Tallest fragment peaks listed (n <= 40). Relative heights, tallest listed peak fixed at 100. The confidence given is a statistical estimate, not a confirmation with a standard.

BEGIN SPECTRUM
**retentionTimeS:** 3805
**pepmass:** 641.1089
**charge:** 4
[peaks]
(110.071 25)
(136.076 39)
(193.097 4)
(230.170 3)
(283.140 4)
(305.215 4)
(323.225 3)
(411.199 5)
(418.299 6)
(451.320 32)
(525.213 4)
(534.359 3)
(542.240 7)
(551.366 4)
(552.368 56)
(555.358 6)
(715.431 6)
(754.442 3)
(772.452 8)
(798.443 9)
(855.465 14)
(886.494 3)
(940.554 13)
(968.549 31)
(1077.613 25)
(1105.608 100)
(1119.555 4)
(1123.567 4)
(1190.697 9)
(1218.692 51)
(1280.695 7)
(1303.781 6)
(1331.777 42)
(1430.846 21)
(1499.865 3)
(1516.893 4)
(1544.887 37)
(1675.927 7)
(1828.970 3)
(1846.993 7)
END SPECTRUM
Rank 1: (+304.21)-IHQDGIHILVNMNGYTK(+304.21)
Confidence in the match: 0.99
Modifications: a TMTpro tag on the N-terminus and a TMTpro tag on K17 | Formula: C102[13C]14H187N27[15N]4O31S | Intensity explained: 92% | Cleavages seen: 15 of 16 | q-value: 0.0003 | Protein match: UDP-N-acetylglucosamine--peptide N-acetylglucosaminyltransferase 110 kDa subunit (Ogt, P56558) | Organism: Rattus norvegicus | Order taken from the database: Q3-D4
Interpreted peaks:
110.071 H immonium
136.076 Y immonium
305.215 tag ion
418.299 b1
451.320 y1
534.359 y2-H2O
552.368 y2
555.358 b2
715.431 y3
754.442 y4-H2O
772.452 y4
798.443 b4
855.465 b5
886.494 y5
940.554 a6
968.549 b6
1077.613 a7
1105.608 b7
1190.697 a8
1218.692 b8
1303.781 a9
1331.777 b9
1430.846 b10
1516.893 a11
1544.887 b11
1675.927 b12
1828.970 b14-H2O
1846.993 b14

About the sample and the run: Sample origin: Rattus norvegicus. For digestion, trypsin was used. The experiment used Q Exactive HF as its mass spectrometer.